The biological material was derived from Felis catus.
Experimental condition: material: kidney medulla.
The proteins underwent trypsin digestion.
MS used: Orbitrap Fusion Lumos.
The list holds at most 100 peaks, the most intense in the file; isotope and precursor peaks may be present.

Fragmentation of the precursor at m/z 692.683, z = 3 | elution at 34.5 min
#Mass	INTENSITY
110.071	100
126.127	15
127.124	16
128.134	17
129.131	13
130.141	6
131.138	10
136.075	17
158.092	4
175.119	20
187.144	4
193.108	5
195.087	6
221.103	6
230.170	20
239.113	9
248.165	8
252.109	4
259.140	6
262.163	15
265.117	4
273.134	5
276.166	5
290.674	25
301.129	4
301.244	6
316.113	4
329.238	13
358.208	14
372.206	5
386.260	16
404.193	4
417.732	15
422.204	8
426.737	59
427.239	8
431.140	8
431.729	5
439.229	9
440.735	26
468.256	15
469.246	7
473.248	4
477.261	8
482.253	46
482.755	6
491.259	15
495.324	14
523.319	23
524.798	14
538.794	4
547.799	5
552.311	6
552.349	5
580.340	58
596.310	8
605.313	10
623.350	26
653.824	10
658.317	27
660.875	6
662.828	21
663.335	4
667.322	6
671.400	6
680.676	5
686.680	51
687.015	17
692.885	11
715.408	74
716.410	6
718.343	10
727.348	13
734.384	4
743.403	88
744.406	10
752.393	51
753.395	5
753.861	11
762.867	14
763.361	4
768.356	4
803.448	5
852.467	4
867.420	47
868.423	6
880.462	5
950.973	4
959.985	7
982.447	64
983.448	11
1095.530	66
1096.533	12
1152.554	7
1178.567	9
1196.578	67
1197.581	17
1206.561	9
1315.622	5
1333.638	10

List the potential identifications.
(+229.16)-VGHGYHTLDDEALYTR
Match confidence: very strong
Close rivals: -

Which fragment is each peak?
175.119 is y1 +R | 276.166 is y2 +T | 439.229 is y3 +Y | 552.311 is y4 +L | 623.350 is y5 +A | 752.393 is y6 +E | 867.420 is y7 +D | 982.447 is y8 +D | 1095.530 is y9 +L | 1196.578 is y10 +T | 1333.638 is y11 +H | 667.322 is y11²⁺ | 329.238 is b1 +(+229.16)-V | 386.260 is b2 +G | 523.319 is b3 +H | 262.163 is b3²⁺ | 580.340 is b4 +G | 290.674 is b4²⁺ | 743.403 is b5 +Y | 372.206 is b5²⁺ | 880.462 is b6 +H | 440.735 is b6²⁺ | 491.259 is b7²⁺ +T | 547.799 is b8²⁺ +L | 605.313 is b9²⁺ +D | 662.828 is b10²⁺ +D | 727.348 is b11²⁺ +E | 762.867 is b12²⁺ +A | 158.092 is y1-NH3 | 259.140 is y2-NH3 | 422.204 is y3-NH3 | 734.384 is y6-H2O | 1178.567 is y10-H2O | 1315.622 is y11-H2O | 658.317 is y11-H2O²⁺ | 768.356 is y13-H2O²⁺ | 431.729 is b6-H2O²⁺ | 482.253 is b7-H2O²⁺ | 538.794 is b8-H2O²⁺ | 596.310 is b9-H2O²⁺ | 653.824 is b10-H2O²⁺ | 718.343 is b11-H2O²⁺ | 753.861 is b12-H2O²⁺ | 301.244 is a1 | 495.324 is a3 | 552.349 is a4 | 715.408 is a5 | 852.467 is a6 | 686.680 is prec-H2O³⁺ | 195.087 is internal GH | 221.103 is internal HT-H2O | 239.113 is internal HT | 252.109 is internal GHG | 265.117 is internal YT | 273.134 is internal YH-CO | 301.129 is internal YH | 316.113 is internal DEA | 431.140 is internal DDEA | 110.071 is immonium H | 136.075 is immonium Y | 230.170 is tag ion | 126.127 is tag reporter | 127.124 is tag reporter | 128.134 is tag reporter | 129.131 is tag reporter | 130.141 is tag reporter | 131.138 is tag reporter | 482.755 is b7-H2O²⁺+i | 663.335 is b10²⁺+i | 687.015 is prec-H2O³⁺+i | 716.410 is a5+i | 744.406 is b5+i | 753.395 is y6+i | 868.423 is y7+i | 983.448 is y8+i | 1096.533 is y9+i | 1197.581 is y10+i